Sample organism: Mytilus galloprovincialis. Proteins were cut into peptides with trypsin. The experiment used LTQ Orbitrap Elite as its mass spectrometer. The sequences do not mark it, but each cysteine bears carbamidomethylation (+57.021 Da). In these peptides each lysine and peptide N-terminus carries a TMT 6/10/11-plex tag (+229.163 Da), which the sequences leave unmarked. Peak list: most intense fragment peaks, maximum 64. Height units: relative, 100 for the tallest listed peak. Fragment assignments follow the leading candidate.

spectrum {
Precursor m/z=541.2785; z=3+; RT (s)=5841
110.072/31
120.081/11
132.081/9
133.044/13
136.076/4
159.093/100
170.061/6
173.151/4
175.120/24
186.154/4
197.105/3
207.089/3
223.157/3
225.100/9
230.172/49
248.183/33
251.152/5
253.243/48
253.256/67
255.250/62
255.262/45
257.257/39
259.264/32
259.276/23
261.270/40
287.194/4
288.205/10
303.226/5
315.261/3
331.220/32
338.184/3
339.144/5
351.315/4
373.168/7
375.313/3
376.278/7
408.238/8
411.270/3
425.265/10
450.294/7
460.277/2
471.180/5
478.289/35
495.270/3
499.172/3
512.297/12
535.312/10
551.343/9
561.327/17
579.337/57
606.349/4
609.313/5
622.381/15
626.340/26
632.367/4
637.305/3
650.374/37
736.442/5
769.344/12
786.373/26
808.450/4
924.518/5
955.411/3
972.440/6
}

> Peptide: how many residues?
11 residues long.

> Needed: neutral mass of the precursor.
1620.814 Da = 3 × (m/z − 1.00728).

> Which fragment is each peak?
m/z 175.120: y1
m/z 288.205: y2
m/z 425.265: y3
m/z 512.297: y4
m/z 626.340: y5
m/z 786.373: y6
m/z 331.220: b1
m/z 478.289: b2
m/z 579.337: b3
m/z 650.374: b4
m/z 408.238: y3-NH3
m/z 495.270: y4-NH3
m/z 609.313: y5-NH3
m/z 769.344: y6-NH3
m/z 637.305: y10-H2O^2+
m/z 460.277: b2-H2O
m/z 561.327: b3-H2O
m/z 632.367: b4-H2O
m/z 303.226: a1
m/z 450.294: a2
m/z 551.343: a3
m/z 622.381: a4
m/z 197.105: internal SH-CO
m/z 207.089: internal SH-H2O
m/z 223.157: internal HL-CO
m/z 225.100: internal SH
m/z 251.152: internal HL
m/z 338.184: internal SHL
m/z 339.144: internal NSH
m/z 499.172: internal CNSH
m/z 110.072: imm H
m/z 120.081: imm F
m/z 133.044: imm C(cam)
m/z 159.093: imm W
m/z 230.172: tag ion

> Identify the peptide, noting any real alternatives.
TFTAWCNSHLR [very high]

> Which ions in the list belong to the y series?
y1, y2, y3, y4, y5 and y6.

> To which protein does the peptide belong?
Calponin-homology (CH) domain-containing protein (MGAL_10B042695, A0A8B6EA34), residues 33 to 43 (other genes whose proteins hold it: 1).